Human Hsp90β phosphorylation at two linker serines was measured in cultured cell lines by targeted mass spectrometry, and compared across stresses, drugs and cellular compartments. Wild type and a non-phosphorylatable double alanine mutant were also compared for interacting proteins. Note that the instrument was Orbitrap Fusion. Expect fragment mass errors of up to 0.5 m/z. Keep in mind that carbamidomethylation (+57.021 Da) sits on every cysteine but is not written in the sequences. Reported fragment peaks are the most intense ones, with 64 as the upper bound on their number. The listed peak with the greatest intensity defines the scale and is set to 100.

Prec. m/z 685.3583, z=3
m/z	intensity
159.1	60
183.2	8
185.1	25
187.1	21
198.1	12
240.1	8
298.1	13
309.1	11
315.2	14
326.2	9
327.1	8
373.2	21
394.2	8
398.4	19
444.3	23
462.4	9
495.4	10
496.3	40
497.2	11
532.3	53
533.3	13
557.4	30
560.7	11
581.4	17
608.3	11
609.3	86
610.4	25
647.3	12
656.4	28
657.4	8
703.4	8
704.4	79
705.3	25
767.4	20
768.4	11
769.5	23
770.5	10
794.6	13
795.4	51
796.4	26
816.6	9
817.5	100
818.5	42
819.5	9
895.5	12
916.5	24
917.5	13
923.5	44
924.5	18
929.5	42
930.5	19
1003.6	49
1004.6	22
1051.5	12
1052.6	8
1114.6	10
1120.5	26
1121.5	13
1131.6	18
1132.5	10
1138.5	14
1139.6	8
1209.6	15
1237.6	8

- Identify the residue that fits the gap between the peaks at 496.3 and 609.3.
  The residue matching the gap of 113.0 is leucine or isoleucine (L/I), residue mass 113.1.

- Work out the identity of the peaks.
  * 185.1 = y1 +R[Label:13C(6)15N(4)]
* 532.3 = y4 +YLA
* 647.3 = y5 +D
* 704.4 = y6 +G
* 817.5 = y7 +I
* 916.5 = y8 +V
* 1003.6 = y9 +S
* 1131.6 = y10 +Q
* 496.3 = b4
* 609.3 = b5 +I
* 795.4 = b6 +W
* 398.4 = b6^2
* 923.5 = b7 +Q
* 462.4 = b7^2
* 1051.5 = b8 +Q
* 1138.5 = b9 +S
* 1237.6 = b10 +V
* 1114.6 = y10-NH3
* 557.4 = y10-H2O^2
* 1120.5 = b9-H2O
* 581.4 = a5
* 767.4 = a6
* 895.5 = a7
* 159.1 = imm. W
* 497.2 = b4 M+1
* 533.3 = y4 M+1
* 610.4 = b5 M+1
* 705.3 = y6 M+1
* 796.4 = b6 M+1
* 818.5 = y7 M+1
* 917.5 = y8 M+1
* 924.5 = b7 M+1
* 1004.6 = y9 M+1
* 1052.6 = b8 M+1
* 1121.5 = b9-H2O M+1
* 1132.5 = y10 M+1
* 1139.6 = b9 M+1

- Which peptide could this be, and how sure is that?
  R[Label:13C(6)15N(4)]AEEIWQQSVIGDYLAR[Label:13C(6)15N(4)] (near certain, 99%)

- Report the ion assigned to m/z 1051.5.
  The annotation at m/z 1051.5 is b8, which stands for the first 8 residues (RAEEIWQQ), charge 1+.

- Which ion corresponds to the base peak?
  m/z 817.5 represents y7, namely the last 7 residues (IGDYLAR), charge 1+.